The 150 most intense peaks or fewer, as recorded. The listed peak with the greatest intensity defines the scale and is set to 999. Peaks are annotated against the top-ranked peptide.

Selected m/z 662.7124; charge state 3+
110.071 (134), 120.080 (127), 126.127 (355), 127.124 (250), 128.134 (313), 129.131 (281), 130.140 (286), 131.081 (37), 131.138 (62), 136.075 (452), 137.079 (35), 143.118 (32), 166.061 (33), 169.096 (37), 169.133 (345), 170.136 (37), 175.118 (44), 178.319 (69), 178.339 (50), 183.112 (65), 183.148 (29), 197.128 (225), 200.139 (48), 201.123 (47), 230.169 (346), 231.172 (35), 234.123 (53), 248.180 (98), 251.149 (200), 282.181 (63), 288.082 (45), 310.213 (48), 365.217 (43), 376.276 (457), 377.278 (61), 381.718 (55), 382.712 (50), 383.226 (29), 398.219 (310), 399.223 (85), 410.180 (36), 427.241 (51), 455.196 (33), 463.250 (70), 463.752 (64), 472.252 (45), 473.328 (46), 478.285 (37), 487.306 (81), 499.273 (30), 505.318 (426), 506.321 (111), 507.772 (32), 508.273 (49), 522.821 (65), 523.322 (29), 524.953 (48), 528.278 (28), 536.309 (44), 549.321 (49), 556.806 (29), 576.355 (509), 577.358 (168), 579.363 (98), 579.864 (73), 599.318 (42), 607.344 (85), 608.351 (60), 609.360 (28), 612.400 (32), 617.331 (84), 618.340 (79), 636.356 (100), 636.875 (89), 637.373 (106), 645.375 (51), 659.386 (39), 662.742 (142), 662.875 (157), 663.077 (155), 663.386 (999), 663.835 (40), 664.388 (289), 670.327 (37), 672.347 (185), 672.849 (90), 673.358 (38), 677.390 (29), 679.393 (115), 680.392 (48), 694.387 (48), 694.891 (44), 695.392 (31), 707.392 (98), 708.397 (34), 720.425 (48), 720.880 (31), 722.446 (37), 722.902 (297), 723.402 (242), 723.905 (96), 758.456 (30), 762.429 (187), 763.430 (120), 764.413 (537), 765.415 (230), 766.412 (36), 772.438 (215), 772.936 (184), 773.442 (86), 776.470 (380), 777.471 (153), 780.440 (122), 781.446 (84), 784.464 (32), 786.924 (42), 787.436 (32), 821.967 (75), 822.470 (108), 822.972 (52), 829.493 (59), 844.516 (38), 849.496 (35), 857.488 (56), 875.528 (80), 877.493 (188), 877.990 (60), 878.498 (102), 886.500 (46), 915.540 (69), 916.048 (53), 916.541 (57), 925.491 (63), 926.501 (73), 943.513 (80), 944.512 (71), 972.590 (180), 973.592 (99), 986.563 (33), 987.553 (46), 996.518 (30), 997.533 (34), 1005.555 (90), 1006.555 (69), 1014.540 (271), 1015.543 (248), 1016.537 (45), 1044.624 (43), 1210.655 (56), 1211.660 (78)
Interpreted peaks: y1 376.276; y2 505.318; y3 576.355; y5 776.470; y7 972.590; b2 251.149; b3 398.219; b6 679.393; b7 780.440; b8 943.513; b8^2+ 472.252; b9 1014.540; b9^2+ 507.772; b11 1210.655; y2-18 487.306; y4-18 645.375; y5-18 758.456; y7-17^2+ 478.285; b7-18 762.429; b7-18^2+ 381.718; b8-18 925.491; b8-18^2+ 463.250; internal AP 169.096; internal PV-28 169.133; internal IS-18 183.112; internal PV 197.128; internal IS 201.123; internal PLA 282.181; internal PVI 310.213; internal PLAT 383.226; internal PLATYA 617.331; immonium H 110.071; immonium F 120.080; immonium Y 136.075; intact tag 230.169; reporter 126.127; reporter 127.124; reporter 128.134; reporter 129.131; reporter 130.140; reporter 131.138; immonium Y M+1 137.079; internal PV-28 M+1 170.136; intact tag M+1 231.172; y1 M+1 377.278; b3 M+1 399.223; b8-18^2+ M+1 463.752; y2 M+1 506.321; y3 M+1 577.358; b6 M+1 680.392; b7-18 M+1 763.430; y5 M+1 777.471; b7 M+1 781.446; b8-18 M+1 926.501; b8 M+1 944.512; y7 M+1 973.592; b9 M+1 1015.543; b9 M+2 1016.537; b11 M+1 1211.660
Candidates:
1) IHFPLATYAPVISAEK(tmt) | near certain
Monoisotopic mass: 1985.1189 Da
Mass error: -1.8 ppm
Explained intensity: 53%
Cleavages seen: 10 of 15
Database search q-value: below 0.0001
Precursor neutral mass: 1985.115 Da
Stretches of unproven order: I1-H2, P4-A6, P10-V11, I12-S13

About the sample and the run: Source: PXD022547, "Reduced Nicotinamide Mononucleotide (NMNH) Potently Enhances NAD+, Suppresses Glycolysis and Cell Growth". Organism of origin: Homo sapiens. The sample: material: cultured cells. The peptides come from proteins digested with trypsin. Fragment spectra were generated by HCD and measured on Orbitrap Fusion Lumos.